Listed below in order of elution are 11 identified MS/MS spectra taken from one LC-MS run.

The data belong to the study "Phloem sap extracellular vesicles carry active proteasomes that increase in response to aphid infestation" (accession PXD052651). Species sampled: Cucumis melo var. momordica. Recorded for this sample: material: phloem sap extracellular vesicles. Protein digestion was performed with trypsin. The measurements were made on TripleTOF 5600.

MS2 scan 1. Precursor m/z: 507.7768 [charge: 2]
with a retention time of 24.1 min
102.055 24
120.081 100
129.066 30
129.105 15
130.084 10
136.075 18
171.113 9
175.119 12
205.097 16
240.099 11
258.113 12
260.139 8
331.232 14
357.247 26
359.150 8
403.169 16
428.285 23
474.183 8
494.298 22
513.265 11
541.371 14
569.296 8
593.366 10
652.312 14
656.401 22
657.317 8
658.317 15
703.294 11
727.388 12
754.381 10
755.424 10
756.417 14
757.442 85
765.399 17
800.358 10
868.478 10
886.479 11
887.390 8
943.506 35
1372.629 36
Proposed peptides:
1. AGETDLAPLK (confidence 99%)
Molecular formula: C44H75N11O16 | Bonds covered: 7 of 9 | Protein match: Carboxylesterase 15 (E6C27_scaffold82G001000, A0A5A7V9G7) | Order not shown by the fragments: P8-K10
Annotation: 102.06: imm. E, 129.07: b2, 130.08: y1-17, 240.10: b3-18, 258.11: b3, 357.25: y3, 359.15: b4, 428.29: y4, 474.18: b5, 541.37: y5, 656.40: y6, 658.32: b7, 757.44: y7, 868.48: y8-18, 886.48: y8, 943.51: y9

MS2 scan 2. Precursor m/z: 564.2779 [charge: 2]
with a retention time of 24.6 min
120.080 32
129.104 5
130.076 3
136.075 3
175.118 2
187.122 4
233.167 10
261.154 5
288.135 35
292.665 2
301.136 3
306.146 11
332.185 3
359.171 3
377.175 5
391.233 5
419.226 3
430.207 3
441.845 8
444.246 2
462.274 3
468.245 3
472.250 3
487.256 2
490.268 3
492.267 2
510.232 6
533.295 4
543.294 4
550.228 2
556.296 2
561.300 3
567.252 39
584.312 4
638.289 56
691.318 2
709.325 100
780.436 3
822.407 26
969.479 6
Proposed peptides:
1. GTFIAAGGYDR (confidence 99%)
Molecular formula: C50H74N14O16 | Bonds covered: 7 of 10 | Protein match: 12-oxophytodienoate reductase 2-like (E6C27_scaffold485G00730, A0A5A7VPK0) | Order not shown by the fragments: G1-T2, G8-D10
Annotation: 120.08: imm. F, 136.08: imm. Y, 175.12: y1, 288.14: b3-18, 306.15: b3, 391.23: a4, 419.23: b4, 462.27: a5, 472.25: b5-18, 490.27: b5, 510.23: y4, 543.29: b6-18, 550.23: y5-17, 561.30: b6, 567.25: y5, 638.29: y6, 691.32: y7-18, 709.33: y7, 822.41: y8, 969.48: y9

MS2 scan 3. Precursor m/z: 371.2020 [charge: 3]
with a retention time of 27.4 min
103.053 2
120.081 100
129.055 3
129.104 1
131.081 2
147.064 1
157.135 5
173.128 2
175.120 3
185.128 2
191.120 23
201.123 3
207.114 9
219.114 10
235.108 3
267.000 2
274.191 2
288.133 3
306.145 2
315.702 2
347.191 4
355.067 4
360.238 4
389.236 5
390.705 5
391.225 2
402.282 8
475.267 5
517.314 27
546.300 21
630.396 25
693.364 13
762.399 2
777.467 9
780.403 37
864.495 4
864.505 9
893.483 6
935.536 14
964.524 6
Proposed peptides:
1. FAISFADGKR (confidence 99%)
Molecular formula: C51H78N14O14 | Bonds covered: 8 of 9 | Order not shown by the fragments: G8-K9
Annotation: 120.08: imm. F, 157.14: int(AI-28), 173.13: int(IS-28), 175.12: y1, 185.13: int(AI), 191.12: a2, 201.12: int(IS), 207.11: int(SF-28), 219.11: b2, 235.11: int(SF), 306.15: int(SFA), 347.19: y6(2+), 360.24: y3, 390.71: y7(2+), 475.27: y4, 546.30: y5, 693.36: y6, 762.40: y7-18, 780.40: y7, 893.48: y8, 964.52: y9

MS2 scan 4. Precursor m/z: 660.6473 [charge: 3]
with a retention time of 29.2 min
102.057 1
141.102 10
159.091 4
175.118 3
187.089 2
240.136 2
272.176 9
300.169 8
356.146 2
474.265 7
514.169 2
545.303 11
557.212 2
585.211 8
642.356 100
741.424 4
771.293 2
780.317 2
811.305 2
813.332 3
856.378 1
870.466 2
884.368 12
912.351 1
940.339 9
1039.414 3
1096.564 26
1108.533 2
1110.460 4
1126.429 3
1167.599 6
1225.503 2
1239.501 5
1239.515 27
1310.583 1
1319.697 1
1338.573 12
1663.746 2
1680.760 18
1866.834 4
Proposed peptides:
1. LWC(cam)TDHAPEEVPAALDR (confidence 99%)
Molecular formula: C86H130N24O28S | Bonds covered: 10 of 16 | Order not shown by the fragments: C3-H6, P8-E9, A14-D16
Annotation: 159.09: imm. W, 175.12: y1, 272.18: a2, 300.17: b2, 356.15: int(PEE), 474.27: y4, 514.17: int(C(cam)TDH), 545.30: y5, 642.36: y6, 741.42: y7, 813.33: b6, 856.38: a7, 870.47: y8, 884.37: b7, 1096.56: y10, 1110.46: b9, 1167.60: y11, 1239.52: b10, 1310.58: a11, 1338.57: b11, 1663.75: y15-17, 1680.76: y15, 1866.83: y16

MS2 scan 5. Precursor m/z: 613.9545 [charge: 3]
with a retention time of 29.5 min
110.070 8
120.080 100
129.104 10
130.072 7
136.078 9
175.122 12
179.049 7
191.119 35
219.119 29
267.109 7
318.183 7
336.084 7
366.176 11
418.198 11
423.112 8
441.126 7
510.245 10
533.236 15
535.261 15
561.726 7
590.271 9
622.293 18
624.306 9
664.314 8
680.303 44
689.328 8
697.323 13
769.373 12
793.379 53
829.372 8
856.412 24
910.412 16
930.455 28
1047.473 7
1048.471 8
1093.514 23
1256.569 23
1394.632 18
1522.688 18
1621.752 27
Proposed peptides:
1. AFVEHYYHLFDNER (confidence 99%)
Molecular formula: C86H114N22O24 | Bonds covered: 10 of 13 | Protein match: Nuclear transport factor 2 (E5676_scaffold248G005990, A0A5D3BKX8) | Order not shown by the fragments: A1-F2, D11-E13
Annotation: 110.07: imm. H, 120.08: imm. F, 136.08: imm. Y, 175.12: y1, 191.12: a2, 267.11: int(EH), 318.18: b3, 366.18: int(VEH), 533.24: y4, 680.30: y5, 697.32: y10(2+), 793.38: y6, 910.41: b7, 930.46: y7, 1047.47: b8, 1048.47: b8 13C, 1093.51: y8, 1256.57: y9, 1522.69: y11, 1621.75: y12

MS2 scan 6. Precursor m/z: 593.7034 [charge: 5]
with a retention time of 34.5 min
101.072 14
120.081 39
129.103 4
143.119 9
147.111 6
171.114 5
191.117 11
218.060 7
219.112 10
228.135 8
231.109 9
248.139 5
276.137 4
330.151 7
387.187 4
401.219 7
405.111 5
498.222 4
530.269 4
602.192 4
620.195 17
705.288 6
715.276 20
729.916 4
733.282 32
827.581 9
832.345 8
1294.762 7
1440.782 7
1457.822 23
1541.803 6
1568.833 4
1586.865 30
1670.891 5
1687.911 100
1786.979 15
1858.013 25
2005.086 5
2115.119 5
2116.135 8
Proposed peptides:
1. GC(cam)EDTGLVQFAVTEYSNHEKRGLLIK (confidence 99%)
Molecular formula: C129H206N36O42S | Bonds covered: 13 of 25 | Protein match: Dimeric phloem specific lectin PP2 (E5676_scaffold302G00020, A0A5D3CK31) | Order not shown by the fragments: G1-C2, E3-G6, S16-E19, K20-I25
Annotation: 101.07: imm. Q, 120.08: imm. F, 129.10: y1-18, 143.12: int(GL-28), 147.11: y1, 171.11: int(GL), 191.12: int(FA-28), 218.06: b2, 219.11: int(FA), 228.14: int(VQ), 387.19: int(DTGL), 602.19: b6-18, 620.20: b6, 705.29: a7, 715.28: b7-18, 733.28: b7, 827.58: y7, 832.35: b8, 1294.76: y11, 1440.78: y12-17, 1457.82: y12, 1586.87: y13, 1670.89: y14-17, 1687.91: y14, 1786.98: y15, 1858.01: y16, 2005.09: y17, 2115.12: y18-18, 2116.14: y18-18 13C

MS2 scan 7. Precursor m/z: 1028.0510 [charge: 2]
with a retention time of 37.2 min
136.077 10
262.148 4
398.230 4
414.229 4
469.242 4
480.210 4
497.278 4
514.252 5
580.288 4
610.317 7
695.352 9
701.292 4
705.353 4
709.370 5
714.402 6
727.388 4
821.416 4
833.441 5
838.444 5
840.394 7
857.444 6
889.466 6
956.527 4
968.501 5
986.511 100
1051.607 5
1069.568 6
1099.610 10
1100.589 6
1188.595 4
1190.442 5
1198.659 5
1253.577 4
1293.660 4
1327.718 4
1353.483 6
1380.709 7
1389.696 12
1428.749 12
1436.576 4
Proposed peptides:
1. QTNGLITEVLPPGSVDSLSK (confidence 90%)
Molecular formula: C89H151N23O32 | Bonds covered: 7 of 19 | Protein match: Serpin-ZX (E6C27_scaffold82G006250, A0A5A7VDL5) | Order not shown by the fragments: Q1-L5, P12-K20
Annotation: 514.25: b5, 610.32: b6-17, 840.39: b8-17, 857.44: b8, 889.47: y9, 968.50: y10-18, 986.51: y10, 1069.57: b10, 1099.61: y11, 1198.66: y12, 1327.72: y13, 1428.75: y14

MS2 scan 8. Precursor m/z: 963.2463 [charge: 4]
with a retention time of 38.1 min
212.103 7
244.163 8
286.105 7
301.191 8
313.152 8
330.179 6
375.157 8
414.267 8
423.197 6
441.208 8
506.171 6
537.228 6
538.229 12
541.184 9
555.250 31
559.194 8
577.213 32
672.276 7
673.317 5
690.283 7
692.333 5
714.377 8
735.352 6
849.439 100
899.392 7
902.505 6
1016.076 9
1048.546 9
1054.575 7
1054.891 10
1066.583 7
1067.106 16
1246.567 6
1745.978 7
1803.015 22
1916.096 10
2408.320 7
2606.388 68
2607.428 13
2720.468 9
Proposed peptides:
1. DSSSEAIPNTQNPTYLTDLGPITITHERDGVLIGPK (confidence 90%)
Molecular formula: C167H269N45O59 | Bonds covered: 14 of 35 | Order not shown by the fragments: D1-E5, P8-Q11, P13-T14, Y15-L16, P21-L32, P35-K36
Annotation: 212.10: int(PN), 244.16: y2, 301.19: y3, 313.15: int(PNT), 414.27: y4, 441.21: int(PNTQ), 506.17: b5, 555.25: int(PNTQN), 559.19: b6-18, 577.21: b6, 672.28: b7-18, 690.28: b7, 1016.08: y19(2+), 1066.58: y20(2+), 1745.98: y16, 1803.02: y17, 1916.10: y18, 2408.32: y22, 2606.39: y24, 2720.47: y25

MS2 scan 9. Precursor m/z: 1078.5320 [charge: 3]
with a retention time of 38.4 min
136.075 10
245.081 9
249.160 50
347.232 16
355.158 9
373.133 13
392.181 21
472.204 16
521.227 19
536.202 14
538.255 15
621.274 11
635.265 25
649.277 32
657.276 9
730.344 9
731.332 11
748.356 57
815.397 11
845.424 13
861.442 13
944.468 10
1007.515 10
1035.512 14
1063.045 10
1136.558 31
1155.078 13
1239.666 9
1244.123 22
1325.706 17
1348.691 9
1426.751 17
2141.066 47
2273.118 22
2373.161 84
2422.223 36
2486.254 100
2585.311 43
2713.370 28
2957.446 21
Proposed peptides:
1. IYDEQVLTMATEEAVNTSSKETVM(ox)TVSLK (confidence 90%)
Molecular formula: C137H229N33O52S2 | Bonds covered: 12 of 28 | Protein match: Agglutinin domain-containing protein (E5676_scaffold266G001170, A0A5A7TF97) | Order not shown by the fragments: I1-Y2, T11-N16, S18-V26, S27-K29
Annotation: 136.08: imm. Y, 249.16: a2, 347.23: y3, 392.18: b3, 472.20: int(DEQV), 521.23: b4, 536.20: int(YDEQ), 649.28: b5, 730.34: b6-18, 731.33: b6-17, 748.36: b6, 861.44: b7, 944.47: b8-18, 1035.51: y19(2+), 1136.56: y21(2+), 1325.71: y12, 1348.69: y25-17(2+), 1426.75: y13, 2141.07: y20, 2373.16: y22, 2486.25: y23, 2585.31: y24, 2713.37: y25, 2957.45: y27

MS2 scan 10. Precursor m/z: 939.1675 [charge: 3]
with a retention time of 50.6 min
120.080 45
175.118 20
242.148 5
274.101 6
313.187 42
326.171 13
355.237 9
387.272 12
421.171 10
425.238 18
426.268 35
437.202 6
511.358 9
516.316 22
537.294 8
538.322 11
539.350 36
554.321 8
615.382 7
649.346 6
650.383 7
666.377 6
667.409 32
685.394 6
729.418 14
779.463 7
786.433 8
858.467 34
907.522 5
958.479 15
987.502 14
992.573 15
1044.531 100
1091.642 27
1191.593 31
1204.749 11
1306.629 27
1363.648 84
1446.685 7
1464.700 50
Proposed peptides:
1. ALQLLQPDLVLFTGDFGEENVELVR (confidence 99%)
Molecular formula: C128H203N31O40 | Bonds covered: 19 of 24 | Protein match: Metallophos domain-containing protein (E5676_scaffold285G00820, A0A5D3BFP4) | Order not shown by the fragments: A1-Q3, P7-L9, L23-V24
Annotation: 120.08: imm. F, 175.12: y1, 242.15: int(LQ), 274.10: int(TGD), 313.19: b3, 326.17: int(PDL), 355.24: int(LQL), 387.27: y3, 421.17: int(FTGD), 425.24: int(PDLV), 426.27: b4, 511.36: a5, 516.32: y4, 538.32: int(PDLVL), 539.35: b5, 615.38: y5, 650.38: b6-17, 667.41: b6, 685.39: int(PDLVLF), 729.42: y6, 858.47: y7, 987.50: y8, 992.57: b9, 1044.53: y9, 1091.64: b10, 1191.59: y10, 1204.75: b11, 1306.63: y11, 1363.65: y12, 1446.69: y13-18, 1464.70: y13

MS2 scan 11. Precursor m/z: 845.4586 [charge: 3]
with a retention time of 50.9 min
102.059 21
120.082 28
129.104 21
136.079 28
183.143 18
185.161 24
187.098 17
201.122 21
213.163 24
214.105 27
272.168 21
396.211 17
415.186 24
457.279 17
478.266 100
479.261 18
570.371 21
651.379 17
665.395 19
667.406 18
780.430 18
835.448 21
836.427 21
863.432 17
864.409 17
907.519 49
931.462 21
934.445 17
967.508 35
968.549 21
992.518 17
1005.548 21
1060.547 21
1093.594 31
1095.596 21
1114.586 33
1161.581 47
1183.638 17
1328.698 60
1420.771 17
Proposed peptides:
1. KPTPIELQWIDVFYNVIPSFK (confidence 90%)
Molecular formula: C124H184N26O31 | Bonds covered: 6 of 20 | Order not shown by the fragments: K1-Q8, D11-V12, Y14-I17, P18-K21
Annotation: 120.08: imm. F, 136.08: imm. Y, 478.27: y4, 907.52: b8, 967.51: y8, 1093.59: b9, 1095.60: y18-18(2+), 1114.59: y9, 1328.70: y11, 1420.77: b12